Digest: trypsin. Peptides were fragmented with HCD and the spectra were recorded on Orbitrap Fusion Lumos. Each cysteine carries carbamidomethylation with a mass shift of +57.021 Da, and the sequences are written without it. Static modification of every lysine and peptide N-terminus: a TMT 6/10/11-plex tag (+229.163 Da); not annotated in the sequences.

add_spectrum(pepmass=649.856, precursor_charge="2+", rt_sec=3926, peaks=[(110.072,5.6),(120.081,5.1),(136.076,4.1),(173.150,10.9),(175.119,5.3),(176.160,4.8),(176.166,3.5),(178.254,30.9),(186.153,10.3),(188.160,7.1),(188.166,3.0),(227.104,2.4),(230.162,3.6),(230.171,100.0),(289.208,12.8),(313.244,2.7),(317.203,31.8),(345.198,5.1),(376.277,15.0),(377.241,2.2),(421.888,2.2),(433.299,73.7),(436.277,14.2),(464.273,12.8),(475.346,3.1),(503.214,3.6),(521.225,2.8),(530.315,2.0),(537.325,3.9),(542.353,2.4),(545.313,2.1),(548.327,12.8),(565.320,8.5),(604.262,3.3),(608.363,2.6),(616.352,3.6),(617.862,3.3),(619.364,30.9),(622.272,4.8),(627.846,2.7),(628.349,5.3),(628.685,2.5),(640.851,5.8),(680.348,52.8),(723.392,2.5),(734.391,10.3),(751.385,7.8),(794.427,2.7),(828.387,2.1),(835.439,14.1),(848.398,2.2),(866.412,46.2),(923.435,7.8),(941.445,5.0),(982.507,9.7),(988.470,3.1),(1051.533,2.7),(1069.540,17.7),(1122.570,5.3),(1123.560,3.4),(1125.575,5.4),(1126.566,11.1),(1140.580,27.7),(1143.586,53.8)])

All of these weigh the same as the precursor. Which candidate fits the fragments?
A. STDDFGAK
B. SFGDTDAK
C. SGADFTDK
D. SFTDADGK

(D)

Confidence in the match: 99%
Annotation:
  120.081 imm. F
  230.171 whole tag
  289.208 a1
  317.203 b1
  376.277 y1
  433.299 y2
  436.277 a2
  464.273 b2
  530.315 y3-H2O
  537.325 a3
  548.327 y3
  565.320 b3
  619.364 y4
  640.851 precursor-H2O++
  680.348 b4
  723.392 a5
  734.391 y5
  751.385 b5
  835.439 y6
  848.398 b6-H2O
  866.412 b6
  923.435 b7
  982.507 y7